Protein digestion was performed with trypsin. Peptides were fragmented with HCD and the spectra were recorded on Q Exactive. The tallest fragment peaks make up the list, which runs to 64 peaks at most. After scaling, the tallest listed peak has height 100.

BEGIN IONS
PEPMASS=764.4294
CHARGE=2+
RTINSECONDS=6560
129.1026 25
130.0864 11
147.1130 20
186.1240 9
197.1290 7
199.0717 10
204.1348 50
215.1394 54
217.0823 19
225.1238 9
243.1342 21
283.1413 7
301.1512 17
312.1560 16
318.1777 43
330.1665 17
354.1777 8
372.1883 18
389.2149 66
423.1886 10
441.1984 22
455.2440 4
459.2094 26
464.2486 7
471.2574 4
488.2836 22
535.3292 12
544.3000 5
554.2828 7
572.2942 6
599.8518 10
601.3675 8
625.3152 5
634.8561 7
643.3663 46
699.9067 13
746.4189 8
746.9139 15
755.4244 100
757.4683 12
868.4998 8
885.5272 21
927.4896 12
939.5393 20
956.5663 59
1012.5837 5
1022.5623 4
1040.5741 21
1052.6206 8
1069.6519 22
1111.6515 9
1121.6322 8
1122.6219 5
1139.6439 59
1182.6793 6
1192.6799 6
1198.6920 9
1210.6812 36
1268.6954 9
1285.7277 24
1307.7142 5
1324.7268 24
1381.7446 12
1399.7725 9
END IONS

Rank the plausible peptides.
* ELSEIAQRIVANGK (high, 99%)

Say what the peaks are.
{"y_1-H2O": 129.1026, "y_1-NH3": 130.0864, "y_1": 147.1130, "y_2-H2O": 186.1240, "internal-SE-H2O": 199.0717, "y_2": 204.1348, "a_2": 215.1394, "internal-SE": 217.0823, "b_2-H2O": 225.1238, "b_2": 243.1342, "y_3-NH3": 301.1512, "b_3-H2O": 312.1560, "y_3": 318.1777, "b_3": 330.1665, "y_4-NH3": 372.1883, "y_4": 389.2149, "b_4-H2O": 441.1984, "b_8-H2O++": 455.2440, "b_4": 459.2094, "b_8++": 464.2486, "y_5-NH3": 471.2574, "y_5": 488.2836, "y_10++": 535.3292, "a_5": 544.3000, "b_5-H2O": 554.2828, "b_5": 572.2942, "y_11++": 599.8518, "y_6": 601.3675, "b_6-H2O": 625.3152, "y_12-NH3++": 634.8561, "y_12++": 643.3663, "y_13++": 699.9067, "prec-H2O++": 755.4244, "y_7": 757.4683, "y_8-NH3": 868.4998, "y_8": 885.5272, "b_8": 927.4896, "y_9-NH3": 939.5393, "y_9": 956.5663, "a_9": 1012.5837, "b_9-H2O": 1022.5623, "b_9": 1040.5741, "y_10-NH3": 1052.6206, "y_10": 1069.6519, "a_10": 1111.6515, "b_10-H2O": 1121.6322, "b_10-NH3": 1122.6219, "b_10": 1139.6439, "a_11": 1182.6793, "b_11-H2O": 1192.6799, "y_11": 1198.6920, "b_11": 1210.6812, "y_12-NH3": 1268.6954, "y_12": 1285.7277, "b_12": 1324.7268, "b_13": 1381.7446}

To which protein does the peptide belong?
Fructose-bisphosphate aldolase B (Aldob, Q91Y97), residues 15 to 28.

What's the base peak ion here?
The peak at m/z 755.4244 belongs to prec-H2O++, i.e. the whole peptide after loss of water.

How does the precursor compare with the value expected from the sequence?
The m/z should be 764.4281 in theory, so the error is +1.7 ppm.

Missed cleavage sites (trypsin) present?
Yes, 1; the enzyme did not cut after R8.